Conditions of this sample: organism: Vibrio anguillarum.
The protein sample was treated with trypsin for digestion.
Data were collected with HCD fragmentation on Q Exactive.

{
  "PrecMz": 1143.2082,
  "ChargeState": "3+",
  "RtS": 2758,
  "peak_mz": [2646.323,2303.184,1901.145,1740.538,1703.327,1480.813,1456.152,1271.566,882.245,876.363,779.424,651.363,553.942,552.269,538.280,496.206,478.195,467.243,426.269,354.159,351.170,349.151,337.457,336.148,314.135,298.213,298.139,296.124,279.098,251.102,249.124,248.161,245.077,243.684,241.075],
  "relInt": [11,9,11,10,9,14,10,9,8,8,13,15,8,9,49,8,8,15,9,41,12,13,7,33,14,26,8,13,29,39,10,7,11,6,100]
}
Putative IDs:
1) HCILAIQPDTEFTPPELDASSFHMGPELCTK: 0.90
Modified residues: none
Monoisotopic mass: 3426.5934 Da
Bond coverage: 8 of 30
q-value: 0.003
Fragment assignments: 248.161 [y2+], 351.170 [y3+], 241.075 [b2+], 354.159 [b3+], 467.243 [b4+], 538.280 [b5+], 651.363 [b6+], 779.424 [b7+], 336.148 [b3-H2O+], 249.124 [internal FT], 296.124 [internal PDT-H2O], 298.213 [internal ILA], 314.135 [internal PDT], 426.269 [internal LAIQ], 552.269 [internal PPELD]